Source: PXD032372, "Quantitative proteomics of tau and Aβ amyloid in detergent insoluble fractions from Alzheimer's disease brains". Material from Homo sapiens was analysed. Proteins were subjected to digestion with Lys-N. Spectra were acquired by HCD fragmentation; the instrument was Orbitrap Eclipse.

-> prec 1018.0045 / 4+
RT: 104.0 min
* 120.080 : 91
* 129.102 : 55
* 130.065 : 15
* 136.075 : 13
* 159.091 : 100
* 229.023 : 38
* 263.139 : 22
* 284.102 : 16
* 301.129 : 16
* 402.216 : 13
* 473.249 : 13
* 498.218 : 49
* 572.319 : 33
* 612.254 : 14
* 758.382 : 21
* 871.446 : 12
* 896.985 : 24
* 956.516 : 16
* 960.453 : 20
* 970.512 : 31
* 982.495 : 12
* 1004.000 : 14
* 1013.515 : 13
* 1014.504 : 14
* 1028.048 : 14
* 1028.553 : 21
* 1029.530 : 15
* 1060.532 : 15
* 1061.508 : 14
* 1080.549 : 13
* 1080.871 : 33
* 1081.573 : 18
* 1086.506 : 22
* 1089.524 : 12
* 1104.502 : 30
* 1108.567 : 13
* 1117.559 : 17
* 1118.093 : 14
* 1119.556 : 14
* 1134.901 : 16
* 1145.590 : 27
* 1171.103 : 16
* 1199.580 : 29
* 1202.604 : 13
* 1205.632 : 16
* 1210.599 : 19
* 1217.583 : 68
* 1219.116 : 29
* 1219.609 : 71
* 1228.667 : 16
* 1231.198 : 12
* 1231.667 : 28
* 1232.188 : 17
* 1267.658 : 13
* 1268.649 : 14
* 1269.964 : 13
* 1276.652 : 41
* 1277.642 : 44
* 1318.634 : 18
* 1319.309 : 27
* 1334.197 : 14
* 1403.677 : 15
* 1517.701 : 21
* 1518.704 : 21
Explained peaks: 120.080: F immonium | 159.091: W immonium | 263.139: y2 | 301.129: int. WN | 402.216: b3 | 473.249: b4 | 498.218: int. PDGID | 572.319: b5 | 758.382: b7 | 960.453: b9 | 970.512: y17-H2O++ | 1013.515: prec-H2O++++ | 1028.048: y18++ | 1028.553: y18++ isotope | 1086.506: b11-H2O | 1104.502: b11 | 1199.580: y33+++ | 1217.583: b12 | 1219.116: y22-H2O++ | 1219.609: y22-NH3++ | 1267.658: y23-H2O++ | 1276.652: y23++ | 1318.634: b36+++ | 1403.677: b13 | 1517.701: b14 | 1518.704: b14 isotope
Shortlist:
- KC(cam)IAVGESDGSIWNPDGIDPKELEDFKLQHGSILGFP (probable)
Mods: carbamidomethylation on C2
Molecular formula: C182H278N46O58S
Error: -1.2 ppm
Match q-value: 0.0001
Measured neutral mass: 4067.989 Da
Order taken from the database: K1-I3, G6-E7, S8-D9, G10-S11, P15-D19, P20-G35